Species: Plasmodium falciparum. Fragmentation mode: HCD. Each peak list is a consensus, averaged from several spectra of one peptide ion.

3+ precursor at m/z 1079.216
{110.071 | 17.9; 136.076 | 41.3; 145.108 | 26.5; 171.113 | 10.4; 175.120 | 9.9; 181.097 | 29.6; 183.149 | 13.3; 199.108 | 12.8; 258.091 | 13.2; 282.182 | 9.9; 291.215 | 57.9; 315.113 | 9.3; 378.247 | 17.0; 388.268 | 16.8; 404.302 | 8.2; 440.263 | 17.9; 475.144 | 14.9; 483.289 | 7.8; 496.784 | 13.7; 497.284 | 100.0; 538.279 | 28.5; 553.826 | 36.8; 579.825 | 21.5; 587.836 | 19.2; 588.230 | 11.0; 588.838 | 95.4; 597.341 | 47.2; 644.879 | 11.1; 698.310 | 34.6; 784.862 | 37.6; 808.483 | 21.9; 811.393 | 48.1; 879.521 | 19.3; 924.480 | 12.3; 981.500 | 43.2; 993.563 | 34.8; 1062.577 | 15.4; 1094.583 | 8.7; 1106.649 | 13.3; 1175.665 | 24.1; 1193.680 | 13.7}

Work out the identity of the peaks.
136.08 -> imm. Y | 145.11 -> cleaved tag | 171.11 -> int(IG) | 181.10 -> int(PT-18) | 199.11 -> int(PT) | 258.09 -> int(PC(cam)) | 291.22 -> y1 | 315.11 -> int(PC(cam)G) | 378.25 -> y2 | 440.26 -> b5^2 | 475.14 -> int(PC(cam)GC(cam)) | 497.28 -> b6^2 | 538.28 -> y3 | 553.83 -> b7^2 | 588.23 -> int(PC(cam)GC(cam)I) | 597.34 -> b8^2 | 644.88 -> b9-18^2 | 698.31 -> y4 | 784.86 -> y12^2 | 808.48 -> b4 | 811.39 -> y5 | 879.52 -> b5 | 924.48 -> y6 | 981.50 -> y7 | 993.56 -> b6 | 1094.58 -> y8 | 1106.65 -> b7 | 1175.67 -> b8-18 | 1193.68 -> b8

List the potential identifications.
(itraq4)-K(itraq4)VEYANISIPTYPC(cam)GC(cam)IGILC(cam)C(cam)SK(itraq4) - 99%

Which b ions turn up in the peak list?
b4, b5, b6, b7 and b8.